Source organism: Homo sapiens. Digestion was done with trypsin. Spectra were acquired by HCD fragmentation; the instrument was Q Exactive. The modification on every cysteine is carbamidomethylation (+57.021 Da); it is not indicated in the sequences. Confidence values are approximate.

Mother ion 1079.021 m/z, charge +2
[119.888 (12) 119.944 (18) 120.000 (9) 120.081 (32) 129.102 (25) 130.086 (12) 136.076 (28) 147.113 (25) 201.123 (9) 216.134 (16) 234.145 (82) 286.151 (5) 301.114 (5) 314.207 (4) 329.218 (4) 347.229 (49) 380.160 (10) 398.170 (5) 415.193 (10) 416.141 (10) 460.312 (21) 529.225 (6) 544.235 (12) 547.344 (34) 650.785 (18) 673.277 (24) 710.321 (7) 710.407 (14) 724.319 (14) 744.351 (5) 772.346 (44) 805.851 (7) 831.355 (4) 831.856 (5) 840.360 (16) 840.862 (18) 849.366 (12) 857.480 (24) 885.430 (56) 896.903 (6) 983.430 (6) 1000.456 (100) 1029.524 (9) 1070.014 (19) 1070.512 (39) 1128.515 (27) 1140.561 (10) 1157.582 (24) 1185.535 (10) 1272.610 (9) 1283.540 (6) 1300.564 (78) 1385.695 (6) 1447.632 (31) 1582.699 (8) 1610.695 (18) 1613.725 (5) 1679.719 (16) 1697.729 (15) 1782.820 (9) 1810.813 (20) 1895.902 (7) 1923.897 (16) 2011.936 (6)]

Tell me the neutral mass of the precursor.
Computed: 2156.027 Da. Method: (m/z − 1.00728) × 2.

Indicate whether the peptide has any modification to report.
No.

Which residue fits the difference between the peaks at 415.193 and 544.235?
The observed gap, 129.042, agrees with the residue mass of glutamate (E), 129.043.

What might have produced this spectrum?
REEEEVLDQGDFYSLLSK, 99%

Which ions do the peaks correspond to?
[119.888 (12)[n/a] 119.944 (18)[n/a] 120.000 (9)[n/a] 120.081 (32)[Imm-F] 129.102 (25)[y1-H2O] 130.086 (12)[y1-NH3] 136.076 (28)[Imm-Y] 147.113 (25)[y1] 201.123 (9)[internal SL] 216.134 (16)[y2-H2O] 234.145 (82)[y2] 286.151 (5)[b2] 301.114 (5)[internal DQG] 314.207 (4)[internal SLL] 329.218 (4)[y3-H2O] 347.229 (49)[y3] 380.160 (10)[n/a] 398.170 (5)[b3-NH3] 415.193 (10)[b3] 416.141 (10)[internal DQGD] 460.312 (21)[y4] 529.225 (6)[n/a] 544.235 (12)[b4] 547.344 (34)[y5] 650.785 (18)[b11²⁺] 673.277 (24)[b5] 710.321 (7)[n/a] 710.407 (14)[y6] 724.319 (14)[b12²⁺] 744.351 (5)[a6] 772.346 (44)[b6] 805.851 (7)[b13²⁺] 831.355 (4)[n/a] 831.856 (5)[n/a] 840.360 (16)[b14-H2O²⁺] 840.862 (18)[b14-NH3²⁺] 849.366 (12)[b14²⁺] 857.480 (24)[y7] 885.430 (56)[b7] 896.903 (6)[b15-H2O²⁺] 983.430 (6)[b8-NH3] 1000.456 (100)[b8] 1029.524 (9)[y9] 1070.014 (19)[p-H2O²⁺] 1070.512 (39)[p-NH3²⁺] 1128.515 (27)[b9] 1140.561 (10)[y10-NH3] 1157.582 (24)[y10] 1185.535 (10)[b10] 1272.610 (9)[y11] 1283.540 (6)[b11-NH3] 1300.564 (78)[b11] 1385.695 (6)[y12] 1447.632 (31)[b12] 1582.699 (8)[a13] 1610.695 (18)[b13] 1613.725 (5)[n/a] 1679.719 (16)[b14-H2O] 1697.729 (15)[b14] 1782.820 (9)[a15] 1810.813 (20)[b15] 1895.902 (7)[a16] 1923.897 (16)[b16] 2011.936 (6)[n/a]]

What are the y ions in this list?
y1, y2, y3, y4, y5, y6, y7, y9, y10, y11 and y12.

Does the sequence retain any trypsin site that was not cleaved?
1 altogether: after R1.